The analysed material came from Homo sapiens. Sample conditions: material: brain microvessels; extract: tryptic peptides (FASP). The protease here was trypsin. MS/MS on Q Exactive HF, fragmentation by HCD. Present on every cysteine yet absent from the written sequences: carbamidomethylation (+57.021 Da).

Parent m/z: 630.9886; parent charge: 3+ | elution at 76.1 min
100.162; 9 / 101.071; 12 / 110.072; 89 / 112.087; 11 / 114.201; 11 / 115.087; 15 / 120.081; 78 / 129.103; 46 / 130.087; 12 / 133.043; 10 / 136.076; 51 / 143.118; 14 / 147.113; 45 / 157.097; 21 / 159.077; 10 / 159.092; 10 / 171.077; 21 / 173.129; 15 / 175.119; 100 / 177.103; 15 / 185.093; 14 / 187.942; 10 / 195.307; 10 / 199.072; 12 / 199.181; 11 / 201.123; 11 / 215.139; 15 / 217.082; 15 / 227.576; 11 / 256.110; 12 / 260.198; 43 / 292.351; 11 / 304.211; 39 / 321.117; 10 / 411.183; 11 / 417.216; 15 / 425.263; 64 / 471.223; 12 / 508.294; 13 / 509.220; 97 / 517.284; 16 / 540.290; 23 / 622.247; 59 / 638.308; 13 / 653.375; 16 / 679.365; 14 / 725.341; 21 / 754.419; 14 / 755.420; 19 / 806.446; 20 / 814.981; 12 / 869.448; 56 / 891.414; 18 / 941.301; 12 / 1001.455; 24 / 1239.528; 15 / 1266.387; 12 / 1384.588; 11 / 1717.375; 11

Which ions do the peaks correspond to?
175.12	y1
425.26	y3
540.29	y4
653.38	y5
754.42	y6
869.45	y7
411.18	b3
638.31	b6
725.34	b7
256.11	b2-H2O
891.41	b9-H2O
133.04	a1
110.07	Imm-H
112.09	Imm-R-NH3

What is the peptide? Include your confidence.
CLHGGLSPSIDTLDHIR (almost certain)

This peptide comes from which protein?
Serine/threonine-protein phosphatase 2A catalytic subunit alpha isoform (PPP2CA, P67775), residues 165 to 181; number of other genes with the same peptide: 1.